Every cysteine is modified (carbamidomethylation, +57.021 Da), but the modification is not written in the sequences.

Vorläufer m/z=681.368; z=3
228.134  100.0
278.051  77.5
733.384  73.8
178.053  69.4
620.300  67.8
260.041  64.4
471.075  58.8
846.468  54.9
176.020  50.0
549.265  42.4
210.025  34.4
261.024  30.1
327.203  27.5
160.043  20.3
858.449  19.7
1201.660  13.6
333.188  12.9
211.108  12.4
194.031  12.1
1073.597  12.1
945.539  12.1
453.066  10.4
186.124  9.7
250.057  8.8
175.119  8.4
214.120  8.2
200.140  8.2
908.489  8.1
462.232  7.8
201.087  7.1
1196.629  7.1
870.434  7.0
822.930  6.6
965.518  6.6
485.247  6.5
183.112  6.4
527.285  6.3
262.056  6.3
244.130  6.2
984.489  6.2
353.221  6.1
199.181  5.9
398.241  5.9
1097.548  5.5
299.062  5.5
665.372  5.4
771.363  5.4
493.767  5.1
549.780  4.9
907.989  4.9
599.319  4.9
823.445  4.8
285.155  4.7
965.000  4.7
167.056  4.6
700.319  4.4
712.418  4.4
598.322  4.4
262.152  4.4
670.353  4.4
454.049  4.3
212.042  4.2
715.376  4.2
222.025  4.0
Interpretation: INVAEADKQQVILASEASR (prob. 99%)
Formula: C86H148N26O31; Theoretical neutral mass: 2041.0804 Da; Matched intensity: 52%; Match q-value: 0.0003; Source protein: Band 7 domain-containing protein (CHLRE_19g750847v5, A0A2K3CNF3); Position in protein: 272-290; Residues whose order the peaks leave open: none
Identified fragments:
y1 +R	175.119
y2 +S	262.152
y3 +A	333.188
y4 +E	462.232
y5 +S	549.265
y6 +A	620.300
y7 +L	733.384
y8 +I	846.468
y9 +V	945.539
y10 +Q	1073.597
y11 +Q	1201.660
y12^2 +K	665.372
y15^2 +EAD	822.930
y16^2 +A	858.449
y17^2 +V	907.989
y18^2 +N	965.000
b2 +IN	228.134
b3 +V	327.203
b4 +A	398.241
b5 +E	527.285
b6 +A	598.322
b9^2 +DKQ	485.247
b10 +Q	1097.548
b11 +V	1196.629
y7-H2O	715.376
b2-NH3	211.108
a2	200.140
int NV-CO	186.124
int AE	201.087
int NV	214.120
int DK	244.130
int NVA	285.155
y17^2 isotope	908.489

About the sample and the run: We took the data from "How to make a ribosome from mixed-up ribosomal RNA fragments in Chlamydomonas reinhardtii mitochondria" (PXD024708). The sample material stems from Chlamydomonas reinhardtii. enzyme=trypsin. Spectra from Q Exactive.